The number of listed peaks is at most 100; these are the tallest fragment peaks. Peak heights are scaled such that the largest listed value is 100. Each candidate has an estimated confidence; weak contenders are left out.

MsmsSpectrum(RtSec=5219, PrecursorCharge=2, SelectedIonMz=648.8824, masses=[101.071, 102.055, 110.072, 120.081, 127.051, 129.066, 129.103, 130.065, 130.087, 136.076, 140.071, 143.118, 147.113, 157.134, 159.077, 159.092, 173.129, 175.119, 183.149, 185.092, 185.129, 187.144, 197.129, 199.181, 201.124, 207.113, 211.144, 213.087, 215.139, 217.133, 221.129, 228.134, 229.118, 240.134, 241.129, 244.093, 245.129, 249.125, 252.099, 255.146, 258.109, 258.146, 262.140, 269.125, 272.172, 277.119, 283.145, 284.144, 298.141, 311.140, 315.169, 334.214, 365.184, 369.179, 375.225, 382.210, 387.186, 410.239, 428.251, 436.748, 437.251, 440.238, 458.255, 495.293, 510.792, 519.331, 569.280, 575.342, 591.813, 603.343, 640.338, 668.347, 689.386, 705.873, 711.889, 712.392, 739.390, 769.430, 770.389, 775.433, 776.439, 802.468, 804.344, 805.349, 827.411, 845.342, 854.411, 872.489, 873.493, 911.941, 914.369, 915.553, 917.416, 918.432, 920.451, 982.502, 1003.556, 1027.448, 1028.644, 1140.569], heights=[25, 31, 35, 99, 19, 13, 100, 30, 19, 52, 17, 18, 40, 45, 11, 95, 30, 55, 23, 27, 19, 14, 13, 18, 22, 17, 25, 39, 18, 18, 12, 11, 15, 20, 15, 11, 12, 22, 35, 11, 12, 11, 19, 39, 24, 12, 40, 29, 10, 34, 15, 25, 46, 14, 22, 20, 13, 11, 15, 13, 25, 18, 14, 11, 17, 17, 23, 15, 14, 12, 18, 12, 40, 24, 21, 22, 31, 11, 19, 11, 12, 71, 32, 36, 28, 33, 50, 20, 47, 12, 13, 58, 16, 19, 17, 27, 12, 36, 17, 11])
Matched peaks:
147.113: y1+
262.140: y2+
375.225: y3+
575.342: y5+
689.386: y6+
802.468: y7+
915.553: y8+
1028.644: y9+
269.125: b2+
382.210: b3+
495.293: b4+
129.103: y1-H2O+
130.087: y1-NH3+
252.099: b2-NH3+
365.184: b3-NH3+
241.129: a2+
Plausible peptides:
- [Carbamidomethyl]-NPLIINSIIDK	30%
Measured neutral mass: 1295.750 Da

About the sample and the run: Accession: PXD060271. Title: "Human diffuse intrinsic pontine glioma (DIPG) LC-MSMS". The sample under study is from Homo sapiens. The protein sample was treated with trypsin for digestion. Instrument used: Q Exactive HF. Fragmentation used: HCD.